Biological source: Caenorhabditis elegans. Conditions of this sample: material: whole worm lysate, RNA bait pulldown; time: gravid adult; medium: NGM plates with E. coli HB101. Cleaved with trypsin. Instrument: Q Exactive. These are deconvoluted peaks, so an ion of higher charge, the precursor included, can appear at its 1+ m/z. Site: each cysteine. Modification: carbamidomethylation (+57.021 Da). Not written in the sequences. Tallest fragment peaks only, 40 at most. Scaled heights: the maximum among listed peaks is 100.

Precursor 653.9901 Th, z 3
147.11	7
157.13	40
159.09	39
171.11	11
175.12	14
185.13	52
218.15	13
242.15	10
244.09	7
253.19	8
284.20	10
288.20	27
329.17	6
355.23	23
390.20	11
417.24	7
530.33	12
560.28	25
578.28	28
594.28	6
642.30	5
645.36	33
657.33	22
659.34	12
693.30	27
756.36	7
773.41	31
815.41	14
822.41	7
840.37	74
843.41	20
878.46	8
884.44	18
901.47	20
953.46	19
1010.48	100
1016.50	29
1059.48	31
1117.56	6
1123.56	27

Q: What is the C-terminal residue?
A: Arginine (R).

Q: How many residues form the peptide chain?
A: 16 residues long.

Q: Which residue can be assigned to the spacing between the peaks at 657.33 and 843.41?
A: The gap amounts to 186.08; the matching residue is tryptophan (W) at residue mass 186.08.

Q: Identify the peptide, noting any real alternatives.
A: KREGADWTDQQDLELR
Assignment confidence: near certain

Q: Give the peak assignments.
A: imm. W at 159.09, y1 at 175.12, int GAD at 244.09, y2 at 288.20, b6^2+ at 329.17, y3 at 417.24, y4 at 530.33, b10^2+ at 594.28, y5 at 645.36, b6 at 657.33, y6 at 773.41, a7 at 815.41, b7 at 843.41, y7-NH3 at 884.44, y7 at 901.47, y8 at 1016.50, b9 at 1059.48, y9 at 1117.56

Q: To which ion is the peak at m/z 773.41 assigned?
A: For m/z 773.41, the assignment is y6: the last 6 residues (QDLELR), charge 1+.

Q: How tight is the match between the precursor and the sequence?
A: The error is +2.0 ppm, given a calculated m/z of 653.9888.